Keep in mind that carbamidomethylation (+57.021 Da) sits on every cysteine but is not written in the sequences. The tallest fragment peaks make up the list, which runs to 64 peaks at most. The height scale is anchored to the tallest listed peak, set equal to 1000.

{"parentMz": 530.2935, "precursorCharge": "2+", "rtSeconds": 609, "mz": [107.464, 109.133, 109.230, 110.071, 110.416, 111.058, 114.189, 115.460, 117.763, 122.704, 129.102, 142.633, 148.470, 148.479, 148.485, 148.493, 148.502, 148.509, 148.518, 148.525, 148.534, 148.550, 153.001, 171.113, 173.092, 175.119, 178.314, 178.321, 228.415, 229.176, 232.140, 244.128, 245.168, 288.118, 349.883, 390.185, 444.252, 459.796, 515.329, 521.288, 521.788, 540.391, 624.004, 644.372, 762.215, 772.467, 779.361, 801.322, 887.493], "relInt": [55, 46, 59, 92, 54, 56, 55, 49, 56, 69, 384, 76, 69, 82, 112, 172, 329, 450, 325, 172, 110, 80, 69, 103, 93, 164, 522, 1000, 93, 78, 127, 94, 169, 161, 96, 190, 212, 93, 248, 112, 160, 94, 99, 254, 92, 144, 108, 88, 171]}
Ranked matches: {"TADKEAIVGR": "75%", "TADKEALVGR": "25%"}
Neutral mass: 1058.572 Da
Fragment assignments (best match):
644.372 y6
515.329 y5
444.252 y8²⁺
887.493 y8
175.119 y1
288.118 b3
772.467 y7
232.140 y2
521.288 precursor-H2O²⁺
173.092 b2

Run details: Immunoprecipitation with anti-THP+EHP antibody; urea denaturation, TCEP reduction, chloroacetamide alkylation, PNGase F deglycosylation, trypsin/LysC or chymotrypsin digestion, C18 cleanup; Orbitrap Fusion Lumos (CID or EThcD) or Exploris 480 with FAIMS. Sample conditions: organism: Homo sapiens; method: Orbitrap Fusion Lumos, trypsin digest, EThcD. Digestion of the proteins employed trypsin. Dissociation method: HCD.